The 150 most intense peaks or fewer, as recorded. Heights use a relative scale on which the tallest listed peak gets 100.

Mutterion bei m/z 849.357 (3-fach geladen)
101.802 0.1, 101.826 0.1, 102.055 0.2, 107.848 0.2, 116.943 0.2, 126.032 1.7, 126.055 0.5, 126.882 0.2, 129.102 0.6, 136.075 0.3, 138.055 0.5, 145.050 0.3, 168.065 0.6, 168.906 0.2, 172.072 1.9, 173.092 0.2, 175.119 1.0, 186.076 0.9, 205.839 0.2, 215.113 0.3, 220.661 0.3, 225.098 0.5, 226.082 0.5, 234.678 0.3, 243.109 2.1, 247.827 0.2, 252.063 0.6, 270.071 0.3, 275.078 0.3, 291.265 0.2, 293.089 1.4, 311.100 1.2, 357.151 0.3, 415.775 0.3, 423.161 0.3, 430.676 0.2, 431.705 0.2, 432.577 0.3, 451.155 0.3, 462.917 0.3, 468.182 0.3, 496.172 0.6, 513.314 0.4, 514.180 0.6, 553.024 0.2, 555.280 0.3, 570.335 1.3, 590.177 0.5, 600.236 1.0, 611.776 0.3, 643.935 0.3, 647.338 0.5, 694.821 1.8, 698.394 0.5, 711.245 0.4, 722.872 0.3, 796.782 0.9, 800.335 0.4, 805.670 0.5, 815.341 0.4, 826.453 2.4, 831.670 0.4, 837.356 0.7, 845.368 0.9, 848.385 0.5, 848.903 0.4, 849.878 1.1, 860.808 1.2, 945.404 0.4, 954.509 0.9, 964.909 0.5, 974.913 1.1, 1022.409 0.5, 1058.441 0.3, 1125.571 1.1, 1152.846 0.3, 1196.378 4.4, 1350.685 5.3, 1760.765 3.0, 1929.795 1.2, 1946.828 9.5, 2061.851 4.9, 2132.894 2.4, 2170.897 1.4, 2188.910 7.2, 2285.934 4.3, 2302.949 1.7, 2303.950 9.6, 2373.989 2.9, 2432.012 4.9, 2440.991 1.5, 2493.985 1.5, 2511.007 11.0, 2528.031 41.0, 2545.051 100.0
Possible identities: {"NGANGADGEAGEDGPAGNQGAQGPAGLR with a calcium ion in place of two protons (+37.947 Da); the site is not settled": 0.40}
Observed mass: 2545.049 Da
Marked peaks: 102.055: immonium E; 172.072: b2+; 175.119: y1+; 215.113: a3+; 225.098: b3-H2O+; 226.082: b3-NH3+; 243.109: b3+; 357.151: b4+; 468.182: b6-NH3+; 513.314: y5+; 570.335: y6+; 600.236: b7+; 647.338: y14++; 698.394: y7+; 826.453: y9+; 845.368: y18++; 945.404: y20++; 954.509: y10+; 964.909: y21-H2O++; 1058.441: y23-NH3++; 1125.571: y12+; 1196.378: b13+; 1350.685: y15+; 1760.765: y19+; 1929.795: y21-NH3+; 1946.828: y21+; 2061.851: y22+; 2132.894: y23+; 2285.934: y25-H2O+; 2303.950: y25+; 2432.012: y27+

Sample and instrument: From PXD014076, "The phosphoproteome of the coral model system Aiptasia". Species of origin: Exaiptasia diaphana. Sample conditions: material: whole anemones; extract: TiO2 phosphopeptide enrichment after high pH fractionation. Enzymatic digestion was performed using trypsin. Multiply charged fragments may be listed at their singly charged m/z, since the data were charge-deconvoluted.